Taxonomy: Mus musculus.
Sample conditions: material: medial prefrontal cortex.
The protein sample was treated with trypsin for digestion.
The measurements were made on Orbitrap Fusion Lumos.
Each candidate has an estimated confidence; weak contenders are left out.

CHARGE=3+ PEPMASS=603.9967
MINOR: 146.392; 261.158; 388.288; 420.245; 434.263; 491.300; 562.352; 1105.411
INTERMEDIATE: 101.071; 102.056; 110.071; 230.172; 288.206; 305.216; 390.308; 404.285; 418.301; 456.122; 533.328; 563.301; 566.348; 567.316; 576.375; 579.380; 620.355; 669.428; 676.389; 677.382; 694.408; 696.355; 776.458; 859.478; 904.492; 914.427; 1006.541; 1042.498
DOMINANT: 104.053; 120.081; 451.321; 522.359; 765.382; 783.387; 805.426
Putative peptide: [+304.2071]-FDESMQVFAK[+304.2071], probability 0.99
Calculated mass: 1808.9628 Da; Mass error: +3.0 ppm; Backbone bonds with an ion: 7 of 9
Labelled peaks: {"y1": 451.321, "y2": 522.359, "y3": 669.428, "b2": 567.316, "b3": 696.355, "b4": 783.387, "b5": 914.427, "b4-H2O": 765.382, "Q immonium": 101.071, "E immonium": 102.056, "M immonium": 104.053, "F immonium": 120.081, "intact tag": 305.216}
Probable co-eluting peptide: [+304.2071]-EELEVLVQDK[+304.2071], charge 3, m/z 604.02; its peaks: b2 563.301, y2 566.348, b3 676.389, y3 694.408, b4 805.426, b5 904.492